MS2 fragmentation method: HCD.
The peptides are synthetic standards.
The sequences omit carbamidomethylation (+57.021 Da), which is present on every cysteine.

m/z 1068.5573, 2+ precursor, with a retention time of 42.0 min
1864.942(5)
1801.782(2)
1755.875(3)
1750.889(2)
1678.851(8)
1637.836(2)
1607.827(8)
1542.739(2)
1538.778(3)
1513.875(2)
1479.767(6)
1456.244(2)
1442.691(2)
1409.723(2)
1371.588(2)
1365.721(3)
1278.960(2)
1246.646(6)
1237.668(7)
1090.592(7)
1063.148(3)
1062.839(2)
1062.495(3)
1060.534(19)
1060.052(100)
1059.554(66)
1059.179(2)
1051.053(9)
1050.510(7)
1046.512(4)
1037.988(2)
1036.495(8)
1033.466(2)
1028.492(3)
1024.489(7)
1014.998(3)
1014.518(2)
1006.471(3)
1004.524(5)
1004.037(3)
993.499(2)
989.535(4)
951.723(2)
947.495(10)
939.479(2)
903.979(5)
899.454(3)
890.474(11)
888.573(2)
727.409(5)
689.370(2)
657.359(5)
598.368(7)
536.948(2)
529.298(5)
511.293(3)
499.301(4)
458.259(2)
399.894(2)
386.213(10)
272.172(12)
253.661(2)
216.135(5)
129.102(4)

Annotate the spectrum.
y(2) 272.172
y(3) 386.213
y(4) 499.301
y(5) 598.368
y(6) 727.409
y(7) 890.474
y(8) 989.535
y(9) 1090.592
y(10) 1237.668
y(11) 1365.721
y(12) 1479.767
y(13) 1607.827
y(14) 1678.851
y(15)²⁺ 903.979
y(16)²⁺ 947.495
y(17)²⁺ 1004.037
b(4) 458.259
b(5) 529.298
b(6) 657.359
b(8) 899.454
b(9) 1046.512
b(11) 1246.646
b(12) 1409.723
b(14) 1637.836
b(15) 1750.889
b(16) 1864.942
b(5)-H2O 511.293
parent-H2O²⁺ 1059.554
parent-NH3²⁺ 1060.052
int SK 216.135

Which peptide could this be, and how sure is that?
ELSKAQNQFTVYEVLNPR [firm]